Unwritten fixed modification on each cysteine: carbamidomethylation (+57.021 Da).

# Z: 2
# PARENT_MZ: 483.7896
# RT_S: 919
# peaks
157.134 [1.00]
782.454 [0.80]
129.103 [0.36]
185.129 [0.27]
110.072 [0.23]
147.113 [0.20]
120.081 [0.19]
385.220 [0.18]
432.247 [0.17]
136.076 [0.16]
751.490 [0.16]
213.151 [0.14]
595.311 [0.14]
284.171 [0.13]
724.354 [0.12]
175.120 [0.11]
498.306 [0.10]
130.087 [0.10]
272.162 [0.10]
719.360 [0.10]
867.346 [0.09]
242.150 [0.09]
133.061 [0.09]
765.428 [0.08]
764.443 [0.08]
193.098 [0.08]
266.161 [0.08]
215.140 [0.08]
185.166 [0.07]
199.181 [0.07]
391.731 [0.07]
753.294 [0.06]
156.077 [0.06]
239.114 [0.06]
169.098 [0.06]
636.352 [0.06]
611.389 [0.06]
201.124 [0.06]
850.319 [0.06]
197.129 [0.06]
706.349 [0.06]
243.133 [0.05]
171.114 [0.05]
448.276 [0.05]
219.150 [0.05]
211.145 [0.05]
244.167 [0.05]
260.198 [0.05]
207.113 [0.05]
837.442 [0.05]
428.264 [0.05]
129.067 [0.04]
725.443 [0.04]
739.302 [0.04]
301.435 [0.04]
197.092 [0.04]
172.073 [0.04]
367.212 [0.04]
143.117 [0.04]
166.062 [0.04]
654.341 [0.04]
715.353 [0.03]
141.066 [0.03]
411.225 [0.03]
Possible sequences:
#1 AIGNLITHK	0.99
Modifications: none
Precursor error: -1.2 ppm
Explained intensity: 59%
Bond coverage: 8 of 8
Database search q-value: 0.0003
From protein: Serine/threonine-protein phosphatase 6 regulatory subunit 2 isoform X1 (ppp6r2b, A0AC58HWN3)
Protein positions: 127-135
Explained peaks: immonium H (110.072), y1-H2O (129.103), y1-NH3 (130.087), internal IG-CO (143.117), y1 (147.113), a2 (157.134), internal IG (171.114), internal GN (172.073), b2 (185.129), internal IT-H2O (197.129), internal IT (215.140), internal TH (239.114), b3 (242.150), y2-H2O (266.161), y2 (284.171), y3-H2O (367.212), y3 (385.220), y7^2 (391.731), y8^2 (448.276), y4 (498.306), y5 (611.389), y7-H2O (764.443), y7-NH3 (765.428), y7 (782.454)

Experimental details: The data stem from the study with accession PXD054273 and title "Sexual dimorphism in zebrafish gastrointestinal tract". The material is from Danio rerio. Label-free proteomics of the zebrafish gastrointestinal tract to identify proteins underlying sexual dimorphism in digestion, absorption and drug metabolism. Sample details: material: gastrointestinal tract. Proteolytic enzyme: trypsin. How were the spectra acquired? On Q Exactive HF, using HCD.